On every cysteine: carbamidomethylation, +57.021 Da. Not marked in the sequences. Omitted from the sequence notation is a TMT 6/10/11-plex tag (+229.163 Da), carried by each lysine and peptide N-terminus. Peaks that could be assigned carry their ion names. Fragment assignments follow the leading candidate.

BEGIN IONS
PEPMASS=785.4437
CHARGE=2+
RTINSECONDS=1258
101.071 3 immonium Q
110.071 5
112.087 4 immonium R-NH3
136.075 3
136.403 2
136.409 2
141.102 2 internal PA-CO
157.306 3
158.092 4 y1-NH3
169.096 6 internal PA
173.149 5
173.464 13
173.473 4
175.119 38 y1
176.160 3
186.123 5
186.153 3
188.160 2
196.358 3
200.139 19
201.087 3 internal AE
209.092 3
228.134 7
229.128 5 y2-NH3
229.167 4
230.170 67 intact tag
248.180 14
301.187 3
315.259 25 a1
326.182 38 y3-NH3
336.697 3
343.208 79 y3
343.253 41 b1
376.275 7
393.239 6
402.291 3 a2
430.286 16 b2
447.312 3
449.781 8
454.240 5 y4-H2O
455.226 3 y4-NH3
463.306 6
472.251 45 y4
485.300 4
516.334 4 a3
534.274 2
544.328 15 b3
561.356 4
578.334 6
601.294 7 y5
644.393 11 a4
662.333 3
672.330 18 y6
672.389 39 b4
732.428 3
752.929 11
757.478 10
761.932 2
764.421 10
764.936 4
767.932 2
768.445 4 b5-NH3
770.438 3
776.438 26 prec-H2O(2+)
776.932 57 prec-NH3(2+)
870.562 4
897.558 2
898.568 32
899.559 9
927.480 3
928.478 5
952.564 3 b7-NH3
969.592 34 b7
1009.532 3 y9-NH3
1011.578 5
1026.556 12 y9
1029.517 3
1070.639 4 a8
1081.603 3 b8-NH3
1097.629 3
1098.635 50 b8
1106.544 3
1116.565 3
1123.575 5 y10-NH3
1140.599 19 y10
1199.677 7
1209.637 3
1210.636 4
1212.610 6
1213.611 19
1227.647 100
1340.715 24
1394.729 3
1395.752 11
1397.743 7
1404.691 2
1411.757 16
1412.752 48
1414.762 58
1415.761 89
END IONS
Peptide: LSNQLLAEEPAR
Confidence: high, 99%
Elemental formula: C65[13C]4H117N18[15N]O22; Calculated mass: 1568.8725 Da; Protein's organism: Chaetomium thermophilum; Neutral mass: 1568.873 Da; Stretches of unproven order: P10-A11

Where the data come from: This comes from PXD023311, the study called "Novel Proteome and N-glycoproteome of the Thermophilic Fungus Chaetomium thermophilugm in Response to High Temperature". The biological material was derived from Thermochaetoides thermophila. Recorded for this sample: strain: CGMCC 3.17990; material: mycelium; medium: CCM medium; time: 3 days growth; temperature: 30, 50 and 55 °C mixed in one TMT set; fraction: 15. Digestion: trypsin. These are HCD spectra acquired on Q Exactive Plus.